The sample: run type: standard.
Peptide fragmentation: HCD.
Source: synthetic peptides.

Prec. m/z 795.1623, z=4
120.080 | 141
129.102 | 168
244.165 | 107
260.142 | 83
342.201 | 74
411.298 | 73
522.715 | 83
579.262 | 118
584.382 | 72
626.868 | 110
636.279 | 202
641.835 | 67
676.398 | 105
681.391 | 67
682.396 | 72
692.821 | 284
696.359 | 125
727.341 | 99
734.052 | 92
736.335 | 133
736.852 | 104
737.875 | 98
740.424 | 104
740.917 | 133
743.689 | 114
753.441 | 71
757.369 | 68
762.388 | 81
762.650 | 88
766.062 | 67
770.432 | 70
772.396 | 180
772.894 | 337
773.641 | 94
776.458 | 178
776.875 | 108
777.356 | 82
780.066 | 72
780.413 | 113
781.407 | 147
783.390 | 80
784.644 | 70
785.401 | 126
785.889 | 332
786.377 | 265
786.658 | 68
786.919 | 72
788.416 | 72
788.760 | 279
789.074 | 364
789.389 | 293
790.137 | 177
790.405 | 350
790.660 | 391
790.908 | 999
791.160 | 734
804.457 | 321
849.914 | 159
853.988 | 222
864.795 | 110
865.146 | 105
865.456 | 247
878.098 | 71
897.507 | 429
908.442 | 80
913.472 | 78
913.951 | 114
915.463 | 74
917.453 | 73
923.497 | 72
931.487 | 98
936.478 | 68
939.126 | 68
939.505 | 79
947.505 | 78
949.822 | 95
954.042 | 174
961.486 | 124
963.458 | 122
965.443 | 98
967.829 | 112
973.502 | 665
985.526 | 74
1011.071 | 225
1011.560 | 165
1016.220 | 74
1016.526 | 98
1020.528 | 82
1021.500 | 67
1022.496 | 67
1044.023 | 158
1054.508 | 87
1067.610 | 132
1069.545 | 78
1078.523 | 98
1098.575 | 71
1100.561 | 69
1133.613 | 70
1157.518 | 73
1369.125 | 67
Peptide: MKAEGGDHSMINLSVQQVLSLWAHGTVLR
Posterior probability: 99%
Also possible: -
Modified residues: none; Chemical formula: C138H225N41O41S2; Error: -0.7 ppm; Cleavages seen: 15 of 28; Residues whose order the peaks leave open: E4-M10, L19-L21, H24-R29
Peak labels: 260.142 -> b2, 522.715 -> b10²⁺, 579.262 -> b11²⁺, 626.868 -> y11²⁺, 636.279 -> b12²⁺, 676.398 -> y12²⁺, 682.396 -> y6, 692.821 -> b13²⁺, 727.341 -> b14-H2O²⁺, 736.335 -> b14²⁺, 740.424 -> y13²⁺, 753.441 -> y7, 776.875 -> b15-H2O²⁺, 777.356 -> b15-NH3²⁺, 790.660 -> precursor-H2O⁴⁺, 790.908 -> precursor-NH3⁴⁺, 791.160 -> precursor-NH3⁴⁺ isotope, 804.457 -> y14²⁺, 849.914 -> b16²⁺, 853.988 -> y15²⁺, 897.507 -> y16²⁺, 939.505 -> y8, 949.822 -> y26³⁺, 954.042 -> y17²⁺, 963.458 -> b18²⁺, 973.502 -> y27³⁺, 1011.071 -> y18²⁺, 1016.220 -> y28³⁺, 1054.508 -> b20-H2O²⁺, 1067.610 -> y19²⁺, 1157.518 -> b11